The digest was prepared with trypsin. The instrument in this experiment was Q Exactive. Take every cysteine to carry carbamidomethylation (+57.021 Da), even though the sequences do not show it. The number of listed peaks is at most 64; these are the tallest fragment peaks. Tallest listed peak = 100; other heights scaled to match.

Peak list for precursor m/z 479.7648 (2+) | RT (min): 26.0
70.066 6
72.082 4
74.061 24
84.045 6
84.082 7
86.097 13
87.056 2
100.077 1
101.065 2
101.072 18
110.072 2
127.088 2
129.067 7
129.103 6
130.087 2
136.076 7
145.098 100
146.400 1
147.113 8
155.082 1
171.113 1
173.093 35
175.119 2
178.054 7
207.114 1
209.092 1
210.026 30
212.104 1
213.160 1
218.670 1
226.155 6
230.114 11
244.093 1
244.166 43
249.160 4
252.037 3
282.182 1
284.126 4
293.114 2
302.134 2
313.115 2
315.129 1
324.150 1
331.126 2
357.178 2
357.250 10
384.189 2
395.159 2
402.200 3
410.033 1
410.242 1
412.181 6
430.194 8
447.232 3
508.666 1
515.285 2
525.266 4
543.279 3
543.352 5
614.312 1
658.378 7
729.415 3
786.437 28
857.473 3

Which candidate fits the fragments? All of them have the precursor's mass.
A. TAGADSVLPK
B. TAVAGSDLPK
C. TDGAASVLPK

Option A: TAGADSVLPK.

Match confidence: 99%
Marked peaks:
  70.066 Imm-P
  72.082 Imm-V
  74.061 a_1
  84.082 Imm-K-NH3
  86.097 Imm-L/I
  101.072 internal AG-CO
  129.067 internal AG
  129.103 y_1-H2O
  130.087 y_1-NH3
  145.098 a_2
  147.113 y_1
  155.082 b_2-H2O
  173.093 b_2
  212.104 b_3-H2O
  213.160 internal VL
  226.155 y_2-H2O
  230.114 b_3
  244.093 internal GAD
  244.166 y_2
  284.126 internal DSV-H2O
  302.134 internal DSV
  315.129 internal AGAD
  331.126 internal GADS
  357.250 y_3
  543.352 y_5
  658.378 y_6
  729.415 y_7
  786.437 y_8
  857.473 y_9